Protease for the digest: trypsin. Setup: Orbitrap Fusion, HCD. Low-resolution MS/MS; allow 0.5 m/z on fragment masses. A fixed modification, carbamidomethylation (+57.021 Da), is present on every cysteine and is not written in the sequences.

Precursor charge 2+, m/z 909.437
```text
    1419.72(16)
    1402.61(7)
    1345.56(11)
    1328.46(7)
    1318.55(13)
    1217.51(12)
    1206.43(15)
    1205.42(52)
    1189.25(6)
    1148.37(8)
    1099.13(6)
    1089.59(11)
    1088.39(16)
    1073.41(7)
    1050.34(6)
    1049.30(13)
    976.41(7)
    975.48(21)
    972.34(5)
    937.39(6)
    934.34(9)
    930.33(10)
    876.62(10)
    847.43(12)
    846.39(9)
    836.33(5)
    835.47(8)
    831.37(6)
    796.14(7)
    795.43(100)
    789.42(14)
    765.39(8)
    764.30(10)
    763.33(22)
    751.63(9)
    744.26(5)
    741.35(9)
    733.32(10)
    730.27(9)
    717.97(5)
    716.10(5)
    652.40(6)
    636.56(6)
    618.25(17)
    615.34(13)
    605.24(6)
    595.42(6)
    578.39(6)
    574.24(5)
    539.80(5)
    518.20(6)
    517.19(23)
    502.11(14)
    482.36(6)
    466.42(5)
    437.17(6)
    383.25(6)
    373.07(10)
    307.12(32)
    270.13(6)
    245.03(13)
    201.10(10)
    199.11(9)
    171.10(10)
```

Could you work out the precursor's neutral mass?
Take the m/z, subtract 1.00728, multiply what remains by 2, and you get 1816.859 Da.

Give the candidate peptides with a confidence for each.
DLPM(ox)QEIEIDTPICK
Confidence in the match: firm

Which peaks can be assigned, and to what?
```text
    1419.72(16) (?)
    1402.61(7) (?)
    1345.56(11) (y11)
    1328.46(7) (?)
    1318.55(13) (?)
    1217.51(12) (y10)
    1206.43(15) (?)
    1205.42(52) (?)
    1189.25(6) (?)
    1148.37(8) (?)
    1099.13(6) (?)
    1089.59(11) (y9 isotope)
    1088.39(16) (y9)
    1073.41(7) (?)
    1050.34(6) (?)
    1049.30(13) (?)
    976.41(7) (y8 isotope)
    975.48(21) (y8)
    972.34(5) (b8)
    937.39(6) (?)
    934.34(9) (?)
    930.33(10) (?)
    876.62(10) (?)
    847.43(12) (?)
    846.39(9) (y7)
    836.33(5) (?)
    835.47(8) (?)
    831.37(6) (?)
    796.14(7) (?)
    795.43(100) (y13^2+)
    789.42(14) (?)
    765.39(8) (?)
    764.30(10) (?)
    763.33(22) (?)
    751.63(9) (?)
    744.26(5) (?)
    741.35(9) (?)
    733.32(10) (y6)
    730.27(9) (b6)
    717.97(5) (?)
    716.10(5) (?)
    652.40(6) (?)
    636.56(6) (?)
    618.25(17) (y5)
    615.34(13) (?)
    605.24(6) (?)
    595.42(6) (?)
    578.39(6) (?)
    574.24(5) (?)
    539.80(5) (?)
    518.20(6) (y4 isotope)
    517.19(23) (y4)
    502.11(14) (?)
    482.36(6) (?)
    466.42(5) (?)
    437.17(6) (?)
    383.25(6) (?)
    373.07(10) (?)
    307.12(32) (y2)
    270.13(6) (?)
    245.03(13) (?)
    201.10(10) (a2)
    199.11(9) (?)
    171.10(10) (?)
```